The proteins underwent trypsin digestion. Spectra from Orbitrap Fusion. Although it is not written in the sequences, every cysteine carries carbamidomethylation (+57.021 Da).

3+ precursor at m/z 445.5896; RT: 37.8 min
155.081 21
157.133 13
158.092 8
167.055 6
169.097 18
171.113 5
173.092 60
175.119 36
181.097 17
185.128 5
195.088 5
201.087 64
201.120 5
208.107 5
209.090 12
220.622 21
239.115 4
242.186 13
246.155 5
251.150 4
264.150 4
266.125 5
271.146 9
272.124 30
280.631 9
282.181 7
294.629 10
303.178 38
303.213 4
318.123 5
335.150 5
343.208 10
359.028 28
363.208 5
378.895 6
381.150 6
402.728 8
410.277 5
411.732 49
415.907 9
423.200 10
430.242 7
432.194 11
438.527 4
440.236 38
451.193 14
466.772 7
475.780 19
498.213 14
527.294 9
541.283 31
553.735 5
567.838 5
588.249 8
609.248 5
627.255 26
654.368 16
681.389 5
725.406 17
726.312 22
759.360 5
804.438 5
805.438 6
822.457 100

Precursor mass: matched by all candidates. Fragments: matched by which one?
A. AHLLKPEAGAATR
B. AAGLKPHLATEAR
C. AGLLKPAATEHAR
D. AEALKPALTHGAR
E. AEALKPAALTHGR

Result: D, AEALKPALTHGAR. Matches (b and y ions) = 2 for A, 2 for B, 2 for C, 17 for D and 11 for E.

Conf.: 0.99
Peak labels:
y_8: 822.46
b_2: 201.09
a_2: 173.09
y_8++: 411.73
y_3: 303.18
y_4: 440.24
y_1: 175.12
y_5: 541.28
b_3: 272.12
y_4++: 220.62
y_9++: 475.78
PA internal: 169.10
y_7: 725.41
y_6: 654.37
AL-CO internal: 157.13
LK internal: 242.19
y_5++: 271.15
y_1-NH3: 158.09
y_8-H2O++: 402.73
PAL internal: 282.18
y_9-H2O++: 466.77
y_11+++: 378.90
y_8-NH3: 805.44
HG internal: 195.09
HGA internal: 266.13
b_7: 681.39
AL internal: 185.13
y_7++: 363.21
ALKP internal: 410.28
y_2: 246.16
y_11++: 567.84
TH internal: 239.12